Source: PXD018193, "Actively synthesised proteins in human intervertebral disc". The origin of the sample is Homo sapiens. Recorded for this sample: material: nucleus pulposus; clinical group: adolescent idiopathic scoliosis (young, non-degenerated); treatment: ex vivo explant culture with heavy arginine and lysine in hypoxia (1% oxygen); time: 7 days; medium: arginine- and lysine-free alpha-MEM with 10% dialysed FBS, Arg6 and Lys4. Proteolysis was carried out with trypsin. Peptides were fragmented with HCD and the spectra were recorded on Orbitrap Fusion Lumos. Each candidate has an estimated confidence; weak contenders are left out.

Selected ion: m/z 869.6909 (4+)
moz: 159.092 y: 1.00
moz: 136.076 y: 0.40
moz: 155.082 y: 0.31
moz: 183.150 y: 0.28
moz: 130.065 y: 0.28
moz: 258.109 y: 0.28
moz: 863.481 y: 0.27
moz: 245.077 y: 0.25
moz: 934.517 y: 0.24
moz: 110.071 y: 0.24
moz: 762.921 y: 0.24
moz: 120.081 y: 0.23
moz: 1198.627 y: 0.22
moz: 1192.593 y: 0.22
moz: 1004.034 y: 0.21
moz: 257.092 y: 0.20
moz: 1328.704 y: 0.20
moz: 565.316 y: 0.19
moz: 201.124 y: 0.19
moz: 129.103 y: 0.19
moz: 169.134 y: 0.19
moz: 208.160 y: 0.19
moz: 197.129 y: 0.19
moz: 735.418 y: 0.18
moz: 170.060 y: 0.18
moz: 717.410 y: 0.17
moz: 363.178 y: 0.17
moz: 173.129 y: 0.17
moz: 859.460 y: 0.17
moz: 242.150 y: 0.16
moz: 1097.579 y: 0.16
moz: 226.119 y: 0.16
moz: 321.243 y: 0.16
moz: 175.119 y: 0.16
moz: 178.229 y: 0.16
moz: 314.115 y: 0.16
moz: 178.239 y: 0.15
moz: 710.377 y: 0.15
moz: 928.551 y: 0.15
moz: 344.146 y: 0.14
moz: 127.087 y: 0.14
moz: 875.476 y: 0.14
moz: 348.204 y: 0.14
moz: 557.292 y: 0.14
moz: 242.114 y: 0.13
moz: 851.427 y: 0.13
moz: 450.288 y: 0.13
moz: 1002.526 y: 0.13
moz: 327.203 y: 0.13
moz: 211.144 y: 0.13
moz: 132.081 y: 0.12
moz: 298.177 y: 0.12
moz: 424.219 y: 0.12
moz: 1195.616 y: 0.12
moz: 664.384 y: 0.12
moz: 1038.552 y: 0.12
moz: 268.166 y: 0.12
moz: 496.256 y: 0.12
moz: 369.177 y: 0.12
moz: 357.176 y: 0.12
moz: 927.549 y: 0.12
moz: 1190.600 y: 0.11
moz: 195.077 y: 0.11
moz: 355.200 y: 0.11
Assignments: 208.16 -> y2 +GK[Label:2H(4)] | 321.24 -> y3 +L | 450.29 -> y4 +E | 565.32 -> y5 +D | 664.38 -> y6 +V | 735.42 -> y7 +A | 863.48 -> y9 +GA | 934.52 -> y10 +A | 1198.63 -> y12 +TY | 1004.03 -> y19++ | 1097.58 -> b10 | 717.41 -> y7-H2O | 242.11 -> internal SGP | 242.15 -> internal AAV | 268.17 -> internal GPL | 298.18 -> internal PLS | 344.15 -> internal EVD | 348.20 -> internal HPL | 355.20 -> internal SGPL | 357.18 -> internal QEV | 363.18 -> internal PQH | 710.38 -> internal PQHPLH | 110.07 -> imm(H) | 136.08 -> imm(Y) | 159.09 -> imm(W)
Sequences that fit:
1. WSGPLSLQEVDEQPQHPLHVTYAGAAVDELGK[Label:2H(4)] - 90%
Modified residues: a SILAC label on K32
Error: -0.4 ppm
Taxon: Homo sapiens
Stretches of unproven order: W1-V10, D11-Q13, P14-V20, T21-Y22, G24-A25, G31-K32